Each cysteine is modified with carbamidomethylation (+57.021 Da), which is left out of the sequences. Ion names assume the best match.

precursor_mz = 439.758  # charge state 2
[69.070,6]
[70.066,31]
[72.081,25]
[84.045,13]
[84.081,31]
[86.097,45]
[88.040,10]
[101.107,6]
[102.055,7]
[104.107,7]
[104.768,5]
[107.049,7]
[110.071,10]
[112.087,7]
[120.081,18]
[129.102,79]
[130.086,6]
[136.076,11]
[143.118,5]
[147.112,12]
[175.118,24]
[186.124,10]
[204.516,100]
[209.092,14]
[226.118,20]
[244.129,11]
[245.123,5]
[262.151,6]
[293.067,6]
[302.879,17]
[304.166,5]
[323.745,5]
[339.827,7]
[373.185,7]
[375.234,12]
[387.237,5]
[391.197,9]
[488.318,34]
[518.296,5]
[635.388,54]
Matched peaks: 175.118 is y1 | 262.151 is y2 | 375.234 is y3 | 488.318 is y4 | 635.388 is y5 | 244.129 is b2 | 391.197 is b3 | 245.123 is y2-NH3 | 226.118 is b2-H2O | 373.185 is b3-H2O | 88.040 is a1 | 84.081 is K-NH3 immonium | 86.097 is L/I immonium | 101.107 is K immonium | 112.087 is R-NH3 immonium | 120.081 is F immonium
Rank 1: DKFIISR (0.95)
PTMs: none; Formula: C40H67N11O11; Monoisotopic mass: 877.5022 Da; Cleavages seen: 5 of 6; Precursor neutral mass: 877.501 Da

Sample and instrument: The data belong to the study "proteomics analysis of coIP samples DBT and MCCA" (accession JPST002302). Sample species: Mus musculus. The sample: treatment: IgG control pull-down. Proteins were digested with trypsin. The peptide ions were fragmented by HCD; the mass spectrometer was Q Exactive.